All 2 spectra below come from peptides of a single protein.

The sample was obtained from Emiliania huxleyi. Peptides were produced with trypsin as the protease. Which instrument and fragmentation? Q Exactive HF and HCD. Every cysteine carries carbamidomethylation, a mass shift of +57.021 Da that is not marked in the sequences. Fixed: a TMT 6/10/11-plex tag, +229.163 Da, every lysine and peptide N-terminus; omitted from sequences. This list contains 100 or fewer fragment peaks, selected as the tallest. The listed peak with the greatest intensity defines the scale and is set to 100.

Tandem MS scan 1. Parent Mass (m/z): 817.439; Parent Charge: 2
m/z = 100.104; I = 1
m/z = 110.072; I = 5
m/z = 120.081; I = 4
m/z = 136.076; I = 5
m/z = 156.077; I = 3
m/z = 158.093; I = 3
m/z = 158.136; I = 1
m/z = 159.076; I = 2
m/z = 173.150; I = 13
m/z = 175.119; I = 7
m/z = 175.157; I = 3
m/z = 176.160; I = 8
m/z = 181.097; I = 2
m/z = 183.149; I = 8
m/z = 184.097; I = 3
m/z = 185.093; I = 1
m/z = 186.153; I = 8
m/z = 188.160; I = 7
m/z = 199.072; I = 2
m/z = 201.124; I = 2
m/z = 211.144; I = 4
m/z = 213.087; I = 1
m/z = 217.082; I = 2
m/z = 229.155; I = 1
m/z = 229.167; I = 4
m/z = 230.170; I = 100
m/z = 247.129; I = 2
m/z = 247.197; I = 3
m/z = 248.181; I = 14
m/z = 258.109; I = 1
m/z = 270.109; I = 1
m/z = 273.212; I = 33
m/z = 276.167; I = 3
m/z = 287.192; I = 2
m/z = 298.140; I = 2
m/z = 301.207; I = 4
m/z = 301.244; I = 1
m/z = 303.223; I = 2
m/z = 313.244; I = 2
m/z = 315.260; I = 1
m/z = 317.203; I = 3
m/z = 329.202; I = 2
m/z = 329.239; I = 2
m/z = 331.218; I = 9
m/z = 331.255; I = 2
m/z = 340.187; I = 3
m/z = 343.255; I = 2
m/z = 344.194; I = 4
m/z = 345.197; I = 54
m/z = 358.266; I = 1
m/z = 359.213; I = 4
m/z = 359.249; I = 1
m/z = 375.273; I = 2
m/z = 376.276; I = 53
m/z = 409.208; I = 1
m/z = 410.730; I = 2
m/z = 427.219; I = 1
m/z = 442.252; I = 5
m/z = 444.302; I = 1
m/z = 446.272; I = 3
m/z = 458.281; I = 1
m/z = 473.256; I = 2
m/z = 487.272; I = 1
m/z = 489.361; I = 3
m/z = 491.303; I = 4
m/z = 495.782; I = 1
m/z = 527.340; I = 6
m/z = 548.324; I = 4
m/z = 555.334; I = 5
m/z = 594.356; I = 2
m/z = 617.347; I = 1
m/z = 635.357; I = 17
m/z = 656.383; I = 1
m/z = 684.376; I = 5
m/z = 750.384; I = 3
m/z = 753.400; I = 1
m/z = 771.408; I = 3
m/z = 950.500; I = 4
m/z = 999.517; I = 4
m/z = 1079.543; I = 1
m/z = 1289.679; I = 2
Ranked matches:
  DPLESIDSGDK (99%)
Identified fragments: y1+ = 376.276; y2+ = 491.303; y3+ = 548.324; y4+ = 635.357; y5+ = 750.384; y7+ = 950.500; y8+ = 1079.543; y10+ = 1289.679; b1+ = 345.197; b2+ = 442.252; b3+ = 555.334; b4+ = 684.376; b5+ = 771.408; b7+ = 999.517; y1-H2O+ = 358.266; y1-NH3+ = 359.249; y4-H2O+ = 617.347; b5-H2O+ = 753.400; a1+ = 317.203; a3+ = 527.340; a4+ = 656.383; internal PLE = 340.187; internal PLES = 427.219; cleaved tag = 230.170

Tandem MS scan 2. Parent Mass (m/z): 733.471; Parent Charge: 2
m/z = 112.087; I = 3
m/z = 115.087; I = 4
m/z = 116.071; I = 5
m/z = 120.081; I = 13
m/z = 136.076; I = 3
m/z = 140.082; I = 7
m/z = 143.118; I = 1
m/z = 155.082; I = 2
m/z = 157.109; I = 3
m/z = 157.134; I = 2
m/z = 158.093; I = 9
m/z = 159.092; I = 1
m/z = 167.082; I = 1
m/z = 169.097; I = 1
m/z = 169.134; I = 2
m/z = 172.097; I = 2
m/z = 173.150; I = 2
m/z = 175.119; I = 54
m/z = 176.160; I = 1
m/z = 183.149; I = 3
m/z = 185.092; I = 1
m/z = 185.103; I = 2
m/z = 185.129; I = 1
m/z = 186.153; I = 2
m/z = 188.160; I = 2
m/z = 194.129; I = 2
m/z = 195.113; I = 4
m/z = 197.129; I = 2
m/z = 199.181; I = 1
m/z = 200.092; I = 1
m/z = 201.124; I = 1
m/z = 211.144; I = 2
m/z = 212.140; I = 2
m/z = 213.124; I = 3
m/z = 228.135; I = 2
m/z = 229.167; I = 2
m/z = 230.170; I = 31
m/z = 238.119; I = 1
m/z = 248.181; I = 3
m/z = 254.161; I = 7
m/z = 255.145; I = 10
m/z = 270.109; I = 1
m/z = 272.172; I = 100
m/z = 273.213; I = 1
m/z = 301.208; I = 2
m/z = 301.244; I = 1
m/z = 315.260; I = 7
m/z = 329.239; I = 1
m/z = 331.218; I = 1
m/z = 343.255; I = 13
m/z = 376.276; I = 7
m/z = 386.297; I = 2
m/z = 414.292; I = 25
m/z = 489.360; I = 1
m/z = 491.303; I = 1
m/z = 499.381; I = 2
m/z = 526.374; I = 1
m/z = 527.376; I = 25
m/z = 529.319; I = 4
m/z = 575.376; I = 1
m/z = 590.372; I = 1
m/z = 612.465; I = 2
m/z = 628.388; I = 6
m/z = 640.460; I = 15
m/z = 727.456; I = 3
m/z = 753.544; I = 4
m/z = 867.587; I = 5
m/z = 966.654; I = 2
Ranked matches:
  LALILNVIDPR (99%)
Identified fragments: y1+ = 175.119; y2+ = 272.172; b1+ = 343.255; b2+ = 414.292; b3+ = 527.376; b4+ = 640.460; b5+ = 753.544; b6+ = 867.587; b7+ = 966.654; y1-H2O+ = 157.109; y1-NH3+ = 158.093; y2-H2O+ = 254.161; y2-NH3+ = 255.145; a1+ = 315.260; a2+ = 386.297; a3+ = 499.381; a4+ = 612.465; internal AL-CO = 157.134; internal AL = 185.129; internal LN = 228.135; immonium R-NH3 = 112.087; cleaved tag = 230.170

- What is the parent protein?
  Mg-protoporphyrin IX chelatase (chlI, Q4G388).

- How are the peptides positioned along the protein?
  LALILNVIDPR (28-38), DPLESIDSGDK (331-341).

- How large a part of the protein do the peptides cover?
  6% coverage, from 22 of 351 residues.